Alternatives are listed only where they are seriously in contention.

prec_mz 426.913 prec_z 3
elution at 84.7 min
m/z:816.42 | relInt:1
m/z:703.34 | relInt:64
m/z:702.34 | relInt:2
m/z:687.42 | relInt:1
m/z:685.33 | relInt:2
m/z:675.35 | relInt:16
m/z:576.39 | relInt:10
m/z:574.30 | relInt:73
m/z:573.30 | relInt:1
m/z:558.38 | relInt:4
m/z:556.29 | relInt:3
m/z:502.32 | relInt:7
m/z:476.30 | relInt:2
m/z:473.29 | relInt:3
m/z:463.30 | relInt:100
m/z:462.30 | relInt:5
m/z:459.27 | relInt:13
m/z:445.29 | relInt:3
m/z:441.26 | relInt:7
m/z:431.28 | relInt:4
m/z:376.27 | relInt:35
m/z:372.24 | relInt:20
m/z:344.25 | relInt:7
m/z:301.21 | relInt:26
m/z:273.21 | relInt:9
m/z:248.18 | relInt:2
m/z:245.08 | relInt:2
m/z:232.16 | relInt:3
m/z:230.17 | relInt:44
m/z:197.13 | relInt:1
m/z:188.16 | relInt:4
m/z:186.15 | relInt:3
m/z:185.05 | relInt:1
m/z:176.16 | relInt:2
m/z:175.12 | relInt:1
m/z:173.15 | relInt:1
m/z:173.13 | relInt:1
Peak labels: 376.27 is y(1), 463.30 is y(2), 232.16 is y(2)^2+, 576.39 is y(3), 301.21 is b(1), 372.24 is b(2), 459.27 is b(3), 574.30 is b(4), 703.34 is b(5), 816.42 is b(6), 445.29 is y(2)-H2O, 558.38 is y(3)-H2O, 687.42 is y(4)-H2O, 441.26 is b(3)-H2O, 556.29 is b(4)-H2O, 685.33 is b(5)-H2O, 273.21 is a(1), 344.25 is a(2), 431.28 is a(3), 675.35 is a(5), 245.08 is internal DE, 230.17 is intact tag
Suggested sequence: [TMT6plex]-AASDELSK[TMT6plex]
Assignment confidence: 0.99
Elemental formula: C49[13C]8H97N11[15N]2O19
Intensity explained: 92%
Bonds covered: 7 of 7
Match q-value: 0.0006
Observed mass: 1277.717 Da
Order not fixed by the main ion series: none

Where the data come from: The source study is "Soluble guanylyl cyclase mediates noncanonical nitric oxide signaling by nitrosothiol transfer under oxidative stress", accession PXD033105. Species listed for the study: Mus musculus and Rattus norvegicus. Peptides were produced with trypsin as the protease. The instrument in this experiment was Q Exactive HF.